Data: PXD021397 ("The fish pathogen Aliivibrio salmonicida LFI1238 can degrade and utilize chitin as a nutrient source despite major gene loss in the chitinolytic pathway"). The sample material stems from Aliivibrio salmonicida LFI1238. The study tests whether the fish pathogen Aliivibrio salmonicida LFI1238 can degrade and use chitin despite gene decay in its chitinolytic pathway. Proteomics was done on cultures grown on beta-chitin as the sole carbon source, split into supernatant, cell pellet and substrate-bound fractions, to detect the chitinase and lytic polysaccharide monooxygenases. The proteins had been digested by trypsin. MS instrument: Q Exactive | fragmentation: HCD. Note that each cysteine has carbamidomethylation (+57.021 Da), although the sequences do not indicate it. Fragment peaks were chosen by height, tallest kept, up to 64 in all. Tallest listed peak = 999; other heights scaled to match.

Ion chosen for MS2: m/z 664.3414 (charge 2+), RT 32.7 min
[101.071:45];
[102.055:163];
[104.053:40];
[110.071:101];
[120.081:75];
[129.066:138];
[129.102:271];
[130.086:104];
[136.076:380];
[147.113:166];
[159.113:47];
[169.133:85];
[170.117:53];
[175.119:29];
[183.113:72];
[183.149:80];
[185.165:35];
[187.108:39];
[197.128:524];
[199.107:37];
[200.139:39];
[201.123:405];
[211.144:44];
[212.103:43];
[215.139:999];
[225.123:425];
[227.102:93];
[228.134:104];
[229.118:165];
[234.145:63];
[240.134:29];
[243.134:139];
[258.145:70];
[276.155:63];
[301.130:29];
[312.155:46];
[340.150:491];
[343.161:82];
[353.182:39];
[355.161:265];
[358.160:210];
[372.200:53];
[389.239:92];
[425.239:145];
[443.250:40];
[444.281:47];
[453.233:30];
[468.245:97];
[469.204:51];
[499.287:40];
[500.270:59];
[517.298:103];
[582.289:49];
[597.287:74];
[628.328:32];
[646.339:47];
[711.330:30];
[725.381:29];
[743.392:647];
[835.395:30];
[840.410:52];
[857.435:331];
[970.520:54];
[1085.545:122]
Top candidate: EIDINPEQLEK [firm]
Mods: none; Molecular formula: C57H94N14O22; Theoretical neutral mass: 1326.6667 Da; Precursor error: +1.2 ppm; Matched intensity: 73%; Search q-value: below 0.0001; Organism: Aliivibrio salmonicida; Precursor neutral mass: 1326.668 Da
What each peak is: 101.071 [immonium Q]; 102.055 [a1]; 129.102 [y1-18]; 130.086 [y1-17]; 147.113 [y1]; 199.107 [int(PE-28)]; 200.139 [int(IN-28)]; 201.123 [int(ID-28)]; 212.103 [int(NP)]; 215.139 [a2]; 225.123 [b2-18]; 227.102 [int(PE)]; 228.134 [int(IN)]; 229.118 [int(ID)]; 243.134 [b2]; 258.145 [y2-18]; 276.155 [y2]; 340.150 [b3-18]; 343.161 [int(DIN)]; 355.161 [int(PEQ)]; 358.160 [b3]; 372.200 [y6^2]; 389.239 [y3]; 453.233 [b4-18]; 468.245 [int(PEQL)]; 469.204 [int(NPEQ)]; 499.287 [y4-18]; 500.270 [y4-17]; 517.298 [y4]; 597.287 [int(PEQLE)]; 628.328 [y5-18]; 646.339 [y5]; 725.381 [y6-18]; 743.392 [y6]; 840.410 [y7-17]; 857.435 [y7]; 970.520 [y8]; 1085.545 [y9]